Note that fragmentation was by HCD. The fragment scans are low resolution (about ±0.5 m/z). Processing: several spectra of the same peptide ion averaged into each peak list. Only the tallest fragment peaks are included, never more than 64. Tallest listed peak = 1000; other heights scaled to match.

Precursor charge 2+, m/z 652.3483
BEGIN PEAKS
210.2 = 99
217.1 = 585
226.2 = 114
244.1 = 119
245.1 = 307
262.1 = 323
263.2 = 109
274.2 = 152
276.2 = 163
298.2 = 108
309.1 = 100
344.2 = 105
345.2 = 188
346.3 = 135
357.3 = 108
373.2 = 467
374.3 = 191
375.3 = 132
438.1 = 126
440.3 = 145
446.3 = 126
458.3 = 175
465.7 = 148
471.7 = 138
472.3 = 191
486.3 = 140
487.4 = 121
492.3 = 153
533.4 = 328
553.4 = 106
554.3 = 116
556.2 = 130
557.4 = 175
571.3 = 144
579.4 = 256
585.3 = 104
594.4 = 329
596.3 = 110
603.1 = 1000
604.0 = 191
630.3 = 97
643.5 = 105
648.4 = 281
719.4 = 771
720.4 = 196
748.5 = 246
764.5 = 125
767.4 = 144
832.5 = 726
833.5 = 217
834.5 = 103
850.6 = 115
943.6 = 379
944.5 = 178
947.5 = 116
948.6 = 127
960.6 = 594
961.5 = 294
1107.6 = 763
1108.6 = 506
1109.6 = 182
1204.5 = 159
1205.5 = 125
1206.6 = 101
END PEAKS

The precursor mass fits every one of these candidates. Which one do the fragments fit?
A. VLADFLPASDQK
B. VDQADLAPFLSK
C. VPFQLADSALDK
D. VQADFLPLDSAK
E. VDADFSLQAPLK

(C)
Looking at matched b and y ions, we get 2 for A, 3 for B, 15 for C, 4 for D and 6 for E.

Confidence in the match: 0.99
Fragment assignments: y2 (262.1), y4 (446.3), y5 (533.4), y6 (648.4), y7 (719.4), y8 (832.5), y9 (960.6), y10 (1107.6), y10^2 (554.3), y11 (1204.5), y11^2 (603.1), b3 (344.2), b4 (472.3), b5 (585.3), y2-17 (245.1), y3-18 (357.3), a5 (557.4), prec-18^2 (643.5), y7 iso1 (720.4), y8 iso1 (833.5), y9 iso1 (961.5), y10 iso1 (1108.6), y11 iso1 (1205.5)